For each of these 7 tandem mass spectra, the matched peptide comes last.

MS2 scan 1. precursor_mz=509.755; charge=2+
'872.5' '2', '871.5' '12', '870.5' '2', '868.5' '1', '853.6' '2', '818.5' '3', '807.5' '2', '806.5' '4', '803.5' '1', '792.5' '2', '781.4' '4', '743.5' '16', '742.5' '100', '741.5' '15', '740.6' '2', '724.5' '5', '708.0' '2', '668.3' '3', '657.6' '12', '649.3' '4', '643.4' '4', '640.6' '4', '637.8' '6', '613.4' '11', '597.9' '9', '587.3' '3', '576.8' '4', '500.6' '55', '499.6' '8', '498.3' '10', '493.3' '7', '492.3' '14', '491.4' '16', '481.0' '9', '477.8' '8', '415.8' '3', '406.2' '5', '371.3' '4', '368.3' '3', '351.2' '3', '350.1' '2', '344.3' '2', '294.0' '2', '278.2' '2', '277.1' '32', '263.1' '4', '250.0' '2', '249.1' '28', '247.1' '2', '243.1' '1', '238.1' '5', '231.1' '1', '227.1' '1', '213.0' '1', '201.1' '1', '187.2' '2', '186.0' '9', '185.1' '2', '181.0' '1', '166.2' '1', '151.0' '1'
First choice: FEEDFISK[Label:2H(4)] (99%)
Mods: a SILAC label on K8
Intensity explained: 60%
Order taken from the database: S7-K8
Assignments: 238.1 (y2+) | 249.1 (a2+) | 277.1 (b2+) | 351.2 (y3+) | 406.2 (b3+) | 498.3 (y4+) | 500.6 (prec-H2O++) | 613.4 (y5+) | 668.3 (b5+) | 724.5 (y6-H2O+) | 742.5 (y6+) | 743.5 (y6+ isotope) | 781.4 (b6+) | 853.6 (y7-H2O+) | 871.5 (y7+) | 872.5 (y7+ isotope)

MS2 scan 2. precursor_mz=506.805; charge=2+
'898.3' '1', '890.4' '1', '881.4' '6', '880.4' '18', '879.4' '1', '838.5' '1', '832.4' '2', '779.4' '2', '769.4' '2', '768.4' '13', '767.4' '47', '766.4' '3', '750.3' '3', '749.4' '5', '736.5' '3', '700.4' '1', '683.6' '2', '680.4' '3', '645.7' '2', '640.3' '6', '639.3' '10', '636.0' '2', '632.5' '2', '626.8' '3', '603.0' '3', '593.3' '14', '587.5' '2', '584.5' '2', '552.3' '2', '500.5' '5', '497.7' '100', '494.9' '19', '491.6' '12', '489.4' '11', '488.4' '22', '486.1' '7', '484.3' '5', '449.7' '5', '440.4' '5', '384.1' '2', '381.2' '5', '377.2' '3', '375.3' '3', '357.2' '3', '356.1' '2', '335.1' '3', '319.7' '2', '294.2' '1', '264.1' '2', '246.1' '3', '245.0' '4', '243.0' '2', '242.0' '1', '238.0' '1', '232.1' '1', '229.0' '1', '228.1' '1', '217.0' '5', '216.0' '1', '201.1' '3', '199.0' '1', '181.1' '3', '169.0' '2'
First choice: K[Label:2H(4)]IQEESLR[Label:13C(6)] (99%)
Mods: a SILAC label on K1 and a heavy SILAC label on R8
Intensity explained: 52%
Order taken from the database: S6-L7
Assignments: 181.1 (y1+) | 356.1 (b3-H2O+) | 357.2 (b3-NH3+) | 381.2 (y3+) | 497.7 (prec-H2O++) | 639.3 (y5+) | 749.4 (y6-H2O+) | 767.4 (y6+) | 768.4 (y6+ isotope) | 880.4 (y7+) | 881.4 (y7+ isotope)

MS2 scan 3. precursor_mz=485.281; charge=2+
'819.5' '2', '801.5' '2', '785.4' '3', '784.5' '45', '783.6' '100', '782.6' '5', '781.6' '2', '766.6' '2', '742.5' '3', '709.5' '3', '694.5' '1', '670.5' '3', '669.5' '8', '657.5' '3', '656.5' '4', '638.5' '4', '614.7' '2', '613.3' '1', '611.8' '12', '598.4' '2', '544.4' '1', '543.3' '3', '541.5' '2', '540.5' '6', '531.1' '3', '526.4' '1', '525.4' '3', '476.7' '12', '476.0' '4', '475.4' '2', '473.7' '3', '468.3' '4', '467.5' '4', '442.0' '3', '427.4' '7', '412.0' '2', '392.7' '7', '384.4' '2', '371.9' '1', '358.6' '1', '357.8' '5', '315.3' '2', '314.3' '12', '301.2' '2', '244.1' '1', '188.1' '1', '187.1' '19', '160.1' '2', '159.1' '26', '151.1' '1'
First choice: SVNELIYK[Label:2H(4)] (99%)
Mods: a SILAC label on K8
Intensity explained: 75%
Order taken from the database: none
Assignments: 159.1 (a2+) | 187.1 (b2+) | 314.3 (y2+) | 427.4 (y3+) | 442.0 (y7++) | 476.7 (prec-H2O++) | 525.4 (b5-H2O+) | 540.5 (y4+) | 541.5 (y4+ isotope) | 543.3 (b5+) | 544.4 (b5+ isotope) | 638.5 (b6-H2O+) | 656.5 (b6+) | 669.5 (y5+) | 670.5 (y5+ isotope) | 766.6 (y6-NH3+) | 783.6 (y6+) | 784.5 (y6+ isotope) | 819.5 (b7+)

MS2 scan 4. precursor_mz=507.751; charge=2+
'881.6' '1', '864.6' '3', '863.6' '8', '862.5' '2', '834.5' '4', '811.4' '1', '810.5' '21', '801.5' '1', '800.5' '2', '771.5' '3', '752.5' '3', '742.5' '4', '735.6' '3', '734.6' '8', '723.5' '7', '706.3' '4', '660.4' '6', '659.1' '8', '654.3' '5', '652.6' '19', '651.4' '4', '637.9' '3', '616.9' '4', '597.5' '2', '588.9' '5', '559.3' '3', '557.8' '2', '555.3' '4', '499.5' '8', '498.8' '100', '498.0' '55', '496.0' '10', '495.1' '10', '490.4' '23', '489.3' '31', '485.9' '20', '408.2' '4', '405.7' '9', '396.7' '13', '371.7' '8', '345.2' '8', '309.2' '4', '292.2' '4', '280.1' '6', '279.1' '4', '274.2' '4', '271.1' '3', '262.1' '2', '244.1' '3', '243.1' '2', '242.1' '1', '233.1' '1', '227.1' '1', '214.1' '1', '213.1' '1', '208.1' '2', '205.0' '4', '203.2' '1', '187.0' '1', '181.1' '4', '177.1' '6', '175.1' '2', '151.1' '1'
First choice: GFSAEDVQR[Label:13C(6)] (99%)
Mods: a heavy SILAC label on R9
Intensity explained: 39%
Order taken from the database: G1-F2, A4-D6
Assignments: 181.1 (y1+) | 205.0 (b2+) | 274.2 (b3-H2O+) | 292.2 (b3+) | 309.2 (y2+) | 345.2 (b4-H2O+) | 396.7 (y7-H2O++) | 405.7 (y7++) | 408.2 (y3+) | 498.8 (prec-H2O++) | 706.3 (b7+) | 723.5 (y6+) | 810.5 (y7+) | 811.4 (y7+ isotope) | 834.5 (b8+)

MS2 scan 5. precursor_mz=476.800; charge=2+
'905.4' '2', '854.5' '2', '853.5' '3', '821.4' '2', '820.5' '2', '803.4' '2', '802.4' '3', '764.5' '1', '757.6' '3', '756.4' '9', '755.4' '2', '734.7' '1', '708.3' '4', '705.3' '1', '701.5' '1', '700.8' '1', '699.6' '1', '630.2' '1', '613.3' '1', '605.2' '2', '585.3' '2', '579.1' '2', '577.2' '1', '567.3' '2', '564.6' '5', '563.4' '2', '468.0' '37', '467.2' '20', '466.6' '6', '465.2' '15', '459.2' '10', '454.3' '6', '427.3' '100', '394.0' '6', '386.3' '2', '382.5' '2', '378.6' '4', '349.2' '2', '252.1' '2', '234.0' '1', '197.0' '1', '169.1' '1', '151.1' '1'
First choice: VPGK[Label:2H(4)]DTVTK[Label:2H(4)] (99%)
Mods: a SILAC label on K4 and a SILAC label on K9
Intensity explained: 60%
Order taken from the database: G3-K4, D5-V7
Assignments: 151.1 (y1+) | 252.1 (y2+) | 386.3 (b4+) | 427.3 (y8++) | 468.0 (prec-H2O++) | 567.3 (y5+) | 756.4 (y7+) | 757.6 (y7+ isotope) | 802.4 (b8+) | 803.4 (b8+ isotope) | 853.5 (y8+) | 854.5 (y8+ isotope)

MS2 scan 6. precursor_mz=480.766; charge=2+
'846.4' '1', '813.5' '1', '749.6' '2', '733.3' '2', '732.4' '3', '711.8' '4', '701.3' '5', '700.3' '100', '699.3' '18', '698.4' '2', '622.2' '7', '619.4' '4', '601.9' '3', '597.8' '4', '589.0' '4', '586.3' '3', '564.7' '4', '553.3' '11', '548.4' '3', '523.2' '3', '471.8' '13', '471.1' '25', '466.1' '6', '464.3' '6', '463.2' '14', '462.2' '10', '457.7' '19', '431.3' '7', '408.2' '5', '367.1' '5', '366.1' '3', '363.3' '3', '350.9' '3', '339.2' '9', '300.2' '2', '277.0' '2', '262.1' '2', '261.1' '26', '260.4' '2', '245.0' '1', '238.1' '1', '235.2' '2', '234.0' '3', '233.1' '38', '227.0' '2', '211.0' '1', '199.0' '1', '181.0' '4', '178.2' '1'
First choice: FIFDVGTR[Label:13C(6)] (99%)
Mods: a heavy SILAC label on R8
Intensity explained: 56%
Order taken from the database: F1-I2, G6-T7
Assignments: 181.0 (y1+) | 233.1 (a2+) | 261.1 (b2+) | 339.2 (y3+) | 408.2 (b3+) | 471.8 (prec-H2O++) | 523.2 (b4+) | 553.3 (y5+) | 622.2 (b5+) | 700.3 (y6+) | 701.3 (y6+ isotope)

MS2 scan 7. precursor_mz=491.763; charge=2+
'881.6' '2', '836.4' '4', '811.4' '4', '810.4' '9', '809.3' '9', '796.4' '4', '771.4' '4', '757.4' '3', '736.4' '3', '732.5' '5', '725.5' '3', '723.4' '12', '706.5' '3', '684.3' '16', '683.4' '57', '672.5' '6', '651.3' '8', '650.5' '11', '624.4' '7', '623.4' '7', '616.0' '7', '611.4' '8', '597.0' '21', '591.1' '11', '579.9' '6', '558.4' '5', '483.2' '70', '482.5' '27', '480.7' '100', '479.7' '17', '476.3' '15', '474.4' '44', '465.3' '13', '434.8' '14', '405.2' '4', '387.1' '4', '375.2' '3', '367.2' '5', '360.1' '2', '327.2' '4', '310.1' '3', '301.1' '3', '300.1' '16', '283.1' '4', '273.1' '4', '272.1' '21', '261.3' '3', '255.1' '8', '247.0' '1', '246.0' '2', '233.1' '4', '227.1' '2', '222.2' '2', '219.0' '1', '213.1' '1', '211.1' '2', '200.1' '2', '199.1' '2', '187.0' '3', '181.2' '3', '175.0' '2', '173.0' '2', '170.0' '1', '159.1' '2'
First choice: WLSTQWR[Label:13C(6)] (95%)
Mods: a heavy SILAC label on R7
Intensity explained: 23%
Order taken from the database: T4-Q5
Assignments: 181.2 (y1+) | 272.1 (a2+) | 300.1 (b2+) | 367.2 (y2+) | 387.1 (b3+) | 482.5 (prec-H2O++) | 683.4 (y5+) | 684.3 (y5+ isotope) | 796.4 (y6+)

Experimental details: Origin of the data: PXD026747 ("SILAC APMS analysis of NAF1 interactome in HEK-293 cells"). The sample analysed here came from Homo sapiens. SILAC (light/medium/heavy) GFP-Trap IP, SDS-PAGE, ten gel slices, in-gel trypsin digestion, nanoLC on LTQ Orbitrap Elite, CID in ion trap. Experimental condition: strain: Flp-In T-REx 293; material: cells; time: 3 h induction. The protease here was trypsin. Instrument | LTQ Orbitrap Elite. The fragment scans are low resolution (about ±0.5 m/z).